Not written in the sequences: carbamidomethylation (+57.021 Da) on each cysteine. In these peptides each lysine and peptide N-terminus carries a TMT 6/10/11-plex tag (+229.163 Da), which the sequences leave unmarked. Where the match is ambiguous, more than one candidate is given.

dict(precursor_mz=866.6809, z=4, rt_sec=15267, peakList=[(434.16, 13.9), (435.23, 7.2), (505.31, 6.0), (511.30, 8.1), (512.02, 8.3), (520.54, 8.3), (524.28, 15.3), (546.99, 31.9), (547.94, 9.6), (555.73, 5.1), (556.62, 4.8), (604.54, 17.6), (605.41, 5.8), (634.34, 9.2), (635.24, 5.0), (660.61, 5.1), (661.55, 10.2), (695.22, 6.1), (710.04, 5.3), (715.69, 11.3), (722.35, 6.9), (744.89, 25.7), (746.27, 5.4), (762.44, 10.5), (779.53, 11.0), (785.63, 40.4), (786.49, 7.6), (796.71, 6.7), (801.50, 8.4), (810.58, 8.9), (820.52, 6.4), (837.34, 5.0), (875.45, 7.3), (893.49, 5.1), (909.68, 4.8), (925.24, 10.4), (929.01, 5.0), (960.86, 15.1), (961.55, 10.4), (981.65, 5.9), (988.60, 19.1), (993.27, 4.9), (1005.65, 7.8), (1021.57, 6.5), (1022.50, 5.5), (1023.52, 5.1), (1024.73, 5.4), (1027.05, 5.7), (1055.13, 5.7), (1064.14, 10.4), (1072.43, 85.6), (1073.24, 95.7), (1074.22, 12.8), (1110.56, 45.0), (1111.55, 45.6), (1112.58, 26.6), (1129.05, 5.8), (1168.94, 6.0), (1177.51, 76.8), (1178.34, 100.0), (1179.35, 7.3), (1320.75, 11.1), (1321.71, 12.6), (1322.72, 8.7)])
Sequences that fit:
1. MYPTDDSAPLPAGTLDQPLFEVIQEAMQR at M+1 (0.70)
2. MYPTDDSAPLPAGTLDQ[Deamidated]PLFEVIQEAMQR (0.15)
Deamidation and a 13C precursor both add about 1 Da.
Taxon: Rattus norvegicus | Observed mass: 3462.694 Da (M+1 peak)
Explained peaks (best match): {"434.16": "y3", "505.31": "y4", "524.28": "b2", "604.54": "b9++", "634.34": "y5", "635.24": "y5 isotope", "722.35": "b4", "744.89": "b12++", "762.44": "y6", "837.34": "b5", "875.45": "y7", "929.01": "b16-H2O++", "1021.57": "b7-H2O", "1072.43": "y19++", "1110.56": "b8", "1177.51": "y21++", "1320.75": "b10"}

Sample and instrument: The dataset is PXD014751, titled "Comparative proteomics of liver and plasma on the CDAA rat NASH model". Sample origin: Rattus norvegicus. Recorded for this sample: strain: Han Wistar (RjHan:WI); time: 12 weeks on diet; diet: CDAA and CSAA animals mixed in one TMT plex. Protein cleavage by trypsin. Which instrument and fragmentation? Orbitrap Fusion Lumos and CID. Fragment tolerance: 0.5 m/z.